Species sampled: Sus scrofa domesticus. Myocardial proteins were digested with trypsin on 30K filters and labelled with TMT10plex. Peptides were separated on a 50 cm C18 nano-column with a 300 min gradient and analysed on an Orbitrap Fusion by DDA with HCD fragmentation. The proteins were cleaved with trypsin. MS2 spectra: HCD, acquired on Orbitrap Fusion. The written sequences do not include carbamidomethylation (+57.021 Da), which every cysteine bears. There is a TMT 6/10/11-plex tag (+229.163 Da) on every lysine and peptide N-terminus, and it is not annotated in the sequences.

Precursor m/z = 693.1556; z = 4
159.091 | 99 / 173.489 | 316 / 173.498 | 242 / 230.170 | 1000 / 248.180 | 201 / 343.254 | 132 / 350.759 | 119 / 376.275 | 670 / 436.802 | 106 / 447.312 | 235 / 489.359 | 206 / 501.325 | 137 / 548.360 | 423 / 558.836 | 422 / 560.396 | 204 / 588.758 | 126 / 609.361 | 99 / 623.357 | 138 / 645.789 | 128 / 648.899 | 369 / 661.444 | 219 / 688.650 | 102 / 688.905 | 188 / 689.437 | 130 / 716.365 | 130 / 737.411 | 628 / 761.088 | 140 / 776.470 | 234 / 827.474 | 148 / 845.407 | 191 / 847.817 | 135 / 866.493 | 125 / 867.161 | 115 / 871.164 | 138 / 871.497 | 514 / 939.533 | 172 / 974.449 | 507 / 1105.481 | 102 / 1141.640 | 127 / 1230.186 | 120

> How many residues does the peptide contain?
It contains 16 residues.

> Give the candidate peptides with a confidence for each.
LKATEDELDKYSEALK
Estimated confidence: 99%
Other contenders: none close

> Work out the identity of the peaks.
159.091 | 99 unknown / 173.489 | 316 unknown / 173.498 | 242 unknown / 230.170 | 1000 intact tag / 248.180 | 201 unknown / 343.254 | 132 b_1 / 350.759 | 119 b_2^2 / 376.275 | 670 y_1 / 436.802 | 106 b_4^2 / 447.312 | 235 unknown / 489.359 | 206 y_2 / 501.325 | 137 b_5^2 / 548.360 | 423 unknown / 558.836 | 422 b_6^2 / 560.396 | 204 y_3 / 588.758 | 126 unknown / 609.361 | 99 unknown / 623.357 | 138 b_7^2 / 645.789 | 128 unknown / 648.899 | 369 y_7^2 / 661.444 | 219 unknown / 688.650 | 102 prec-18^4 / 688.905 | 188 prec-17^4 / 689.437 | 130 y_4 / 716.365 | 130 unknown / 737.411 | 628 b_9^2 / 761.088 | 140 b_14^3 / 776.470 | 234 y_5 / 827.474 | 148 y_10^2 / 845.407 | 191 unknown / 847.817 | 135 unknown / 866.493 | 125 unknown / 867.161 | 115 unknown / 871.164 | 138 unknown / 871.497 | 514 unknown / 939.533 | 172 y_6 / 974.449 | 507 unknown / 1105.481 | 102 unknown / 1141.640 | 127 unknown / 1230.186 | 120 unknown
Looks chimeric with: LEDEEEMNAELTAK/3 at m/z 694.02, with 447.312 is y_2, 548.360 is y_3, 661.444 is y_4, 716.365 is b_4, 845.407 is b_5, 974.449 is b_6